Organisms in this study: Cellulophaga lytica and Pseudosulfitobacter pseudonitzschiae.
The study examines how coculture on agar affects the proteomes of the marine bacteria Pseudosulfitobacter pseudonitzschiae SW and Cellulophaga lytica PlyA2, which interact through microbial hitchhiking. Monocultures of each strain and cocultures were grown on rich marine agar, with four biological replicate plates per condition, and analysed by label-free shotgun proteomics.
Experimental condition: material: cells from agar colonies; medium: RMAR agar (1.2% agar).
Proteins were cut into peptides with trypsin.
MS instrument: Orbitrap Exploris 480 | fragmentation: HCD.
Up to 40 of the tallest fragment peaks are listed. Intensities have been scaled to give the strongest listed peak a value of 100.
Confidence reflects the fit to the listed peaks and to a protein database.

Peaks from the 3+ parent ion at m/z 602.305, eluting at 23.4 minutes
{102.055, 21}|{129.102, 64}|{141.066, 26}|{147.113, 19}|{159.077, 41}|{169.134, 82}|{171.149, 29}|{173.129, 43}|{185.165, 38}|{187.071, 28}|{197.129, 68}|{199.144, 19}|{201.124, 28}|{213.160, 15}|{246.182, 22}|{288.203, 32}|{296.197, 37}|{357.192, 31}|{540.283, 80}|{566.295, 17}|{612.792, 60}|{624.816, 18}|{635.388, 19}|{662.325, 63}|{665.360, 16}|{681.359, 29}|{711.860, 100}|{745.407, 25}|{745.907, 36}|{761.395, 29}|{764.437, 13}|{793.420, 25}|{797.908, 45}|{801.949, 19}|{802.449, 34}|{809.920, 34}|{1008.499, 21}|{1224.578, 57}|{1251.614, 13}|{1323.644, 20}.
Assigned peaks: 102.055 is imm(E) | 129.102 is y1-H2O+ | 147.113 is y1+ | 159.077 is a2+ | 187.071 is b2+ | 246.182 is y2+ | 296.197 is int PVV | 540.283 is y14+++ | 612.792 is y10++ | 635.388 is y5+ | 662.325 is y11++ | 711.860 is y12++ | 761.395 is y13++ | 764.437 is y6+ | 809.920 is y14++ | 1008.499 is y8+ | 1224.578 is y10+ | 1323.644 is y11+
Best candidate: GEPVVVSEDEEFKNVK (99%)
Elemental formula: C79H125N19O29
Calculated monoisotopic mass: 1803.8891 Da
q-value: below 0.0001
Measured neutral mass: 1803.893 Da
Order not shown by the fragments: G1-E2, S7-E8, D9-E10, F12-N14